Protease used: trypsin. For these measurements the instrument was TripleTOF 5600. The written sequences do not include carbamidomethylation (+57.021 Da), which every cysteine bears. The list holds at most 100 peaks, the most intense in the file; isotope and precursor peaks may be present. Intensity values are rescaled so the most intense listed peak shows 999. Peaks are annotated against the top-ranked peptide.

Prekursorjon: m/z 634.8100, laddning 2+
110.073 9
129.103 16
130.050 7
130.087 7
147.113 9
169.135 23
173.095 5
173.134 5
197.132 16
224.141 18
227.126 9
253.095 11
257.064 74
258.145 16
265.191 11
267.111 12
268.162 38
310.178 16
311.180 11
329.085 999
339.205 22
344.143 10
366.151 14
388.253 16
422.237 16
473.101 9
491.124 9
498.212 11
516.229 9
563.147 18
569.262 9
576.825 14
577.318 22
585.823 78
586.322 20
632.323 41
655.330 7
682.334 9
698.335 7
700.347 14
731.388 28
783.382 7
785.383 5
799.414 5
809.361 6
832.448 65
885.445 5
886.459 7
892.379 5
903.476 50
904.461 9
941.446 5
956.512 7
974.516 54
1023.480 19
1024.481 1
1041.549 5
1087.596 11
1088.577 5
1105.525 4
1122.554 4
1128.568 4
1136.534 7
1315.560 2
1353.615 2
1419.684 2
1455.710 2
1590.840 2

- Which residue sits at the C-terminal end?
  Lysine, written K.

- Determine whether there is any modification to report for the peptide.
  Yes (phosphorylation on T1).

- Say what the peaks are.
  * 147.113 = y1
* 388.253 = y3
* 632.323 = y5
* 731.388 = y6
* 832.448 = y7
* 903.476 = y8
* 974.516 = y9
* 1087.596 = y10
* 129.103 = y1-H2O
* 130.087 = y1-NH3
* 258.145 = y2-NH3
* 886.459 = y8-NH3
* 956.512 = y9-H2O
* 197.132 = b2-H3PO4
* 268.162 = b3-H3PO4
* 339.205 = b4-H3PO4
* 783.382 = b8-H3PO4
* 267.111 = a2
* 585.823 = p-H3PO4²⁺
* 344.143 = VDE internal
* 586.322 = p-H3PO4²⁺ 13C

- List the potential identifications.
  T[Phospho]IAATVDEIQK
Certainty: confident

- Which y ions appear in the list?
  y1, y3, y5, y6, y7, y8, y9 and y10.

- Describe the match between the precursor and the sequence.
  We calculate m/z 634.8103, so the error is -0.5 ppm.

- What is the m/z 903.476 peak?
  The ion observed at m/z 903.476 is y8. It represents the last 8 residues (ATVDEIQK), charge 1+.

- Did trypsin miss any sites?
  There are none.